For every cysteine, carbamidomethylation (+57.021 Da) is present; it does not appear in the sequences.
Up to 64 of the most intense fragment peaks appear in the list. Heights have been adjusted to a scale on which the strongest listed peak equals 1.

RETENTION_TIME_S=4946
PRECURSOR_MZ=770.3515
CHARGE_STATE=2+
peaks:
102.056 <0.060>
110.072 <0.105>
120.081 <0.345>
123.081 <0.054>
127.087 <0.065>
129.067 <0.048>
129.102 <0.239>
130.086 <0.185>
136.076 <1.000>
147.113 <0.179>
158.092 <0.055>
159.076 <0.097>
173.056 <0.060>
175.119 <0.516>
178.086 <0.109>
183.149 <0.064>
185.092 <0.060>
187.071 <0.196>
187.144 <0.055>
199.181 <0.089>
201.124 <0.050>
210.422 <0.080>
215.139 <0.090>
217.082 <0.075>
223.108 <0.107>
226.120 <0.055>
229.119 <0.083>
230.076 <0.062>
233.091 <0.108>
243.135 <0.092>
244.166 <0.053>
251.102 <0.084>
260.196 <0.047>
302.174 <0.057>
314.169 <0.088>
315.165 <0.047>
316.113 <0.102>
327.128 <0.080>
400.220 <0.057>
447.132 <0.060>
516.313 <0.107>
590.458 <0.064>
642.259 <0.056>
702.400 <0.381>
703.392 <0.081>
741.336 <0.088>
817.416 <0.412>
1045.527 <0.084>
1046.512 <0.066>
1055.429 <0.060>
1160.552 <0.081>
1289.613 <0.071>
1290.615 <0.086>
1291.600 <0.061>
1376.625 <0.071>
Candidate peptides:
- YSEDDIDWVLER (0.99)
Modifications: none
Formula: C68H98N16O25
Error: -0.3 ppm
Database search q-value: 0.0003
Protein: Uncharacterized protein (PHATRDRAFT_45590, B7FY70)
Residues whose order the peaks leave open: D5-I6, V9-E11
Matched peaks:
E immonium: 102.056
Y immonium: 136.076
y1-NH3: 158.092
y1: 175.119
int(DI-CO): 201.124
int(LE-CO): 215.139
int(SE): 217.082
a2: 223.108
int(DI): 229.119
b2-H2O: 233.091
int(LE): 243.135
b2: 251.102
y3-NH3: 400.220
int(SEDD): 447.132
y4: 516.313
y5: 702.400
y6: 817.416
y8: 1045.527
y9: 1160.552
y10: 1289.613
y10 isotope: 1290.615
y11: 1376.625

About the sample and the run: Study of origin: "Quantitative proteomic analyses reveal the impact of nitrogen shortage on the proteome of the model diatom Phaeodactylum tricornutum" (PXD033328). In terms of species, the sample is from Phaeodactylum tricornutum. Experimental condition: strain: Pt1 CCMP2561; material: cells; time: 7 days. Proteins were digested with trypsin. How were the spectra acquired? On Q Exactive HF, using HCD.